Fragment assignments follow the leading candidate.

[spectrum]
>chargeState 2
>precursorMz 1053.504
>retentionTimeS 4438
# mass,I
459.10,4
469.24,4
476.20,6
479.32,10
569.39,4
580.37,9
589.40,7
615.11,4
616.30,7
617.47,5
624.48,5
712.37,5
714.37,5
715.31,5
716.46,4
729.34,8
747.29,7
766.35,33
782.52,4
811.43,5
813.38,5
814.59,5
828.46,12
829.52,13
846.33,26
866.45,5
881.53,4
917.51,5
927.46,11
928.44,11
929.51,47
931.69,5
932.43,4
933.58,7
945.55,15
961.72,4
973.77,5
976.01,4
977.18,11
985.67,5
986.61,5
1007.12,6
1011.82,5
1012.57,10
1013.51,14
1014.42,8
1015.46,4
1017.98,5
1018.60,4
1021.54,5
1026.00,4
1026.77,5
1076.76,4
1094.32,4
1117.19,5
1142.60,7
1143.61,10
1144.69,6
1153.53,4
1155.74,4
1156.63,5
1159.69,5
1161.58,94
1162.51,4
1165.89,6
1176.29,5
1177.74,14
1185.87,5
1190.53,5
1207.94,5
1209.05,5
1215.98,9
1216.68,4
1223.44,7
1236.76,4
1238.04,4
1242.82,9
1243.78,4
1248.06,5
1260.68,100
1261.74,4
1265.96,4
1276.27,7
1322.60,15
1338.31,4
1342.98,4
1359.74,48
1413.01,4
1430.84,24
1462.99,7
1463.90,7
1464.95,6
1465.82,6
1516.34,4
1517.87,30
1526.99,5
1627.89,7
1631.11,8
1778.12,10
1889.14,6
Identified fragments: y4 (479.32), y5 +T (580.37), y6 +W (766.35), y7 +Y (929.51), y9 +MT (1161.58), y10 +V (1260.68), y11 +V (1359.74), y12 +A (1430.84), y13 +S (1517.87), y15 +M[+15.9949]L (1778.12), b4 (476.20), b5 +L (589.40), b8 +SAV (846.33), b9 +V (945.55), b11 +MT (1177.74), b14 +YWT (1627.89), y8-H2O (1012.57), y8-NH3 (1013.51), y9-H2O (1143.61), b7-H2O (729.34), b8-H2O (828.46), b8-NH3 (829.52), b9-H2O (927.46), b11-H2O (1159.69), b12-H2O (1322.60), a9 (917.51), y8-NH3 13C (1014.42), y9-H2O 13C (1144.69), y9 13C (1162.51), y10 13C (1261.74)
Rank 1: NDVM[+15.9949]LSAVVMTYWTNFAK (0.99)
Elemental formula: C95H144N22O28S2; Share of listed intensity explained: 62%; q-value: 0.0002; Measured neutral mass: 2104.993 Da

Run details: Digestion of the proteins employed trypsin. Low-resolution MS/MS; allow 0.5 m/z on fragment masses.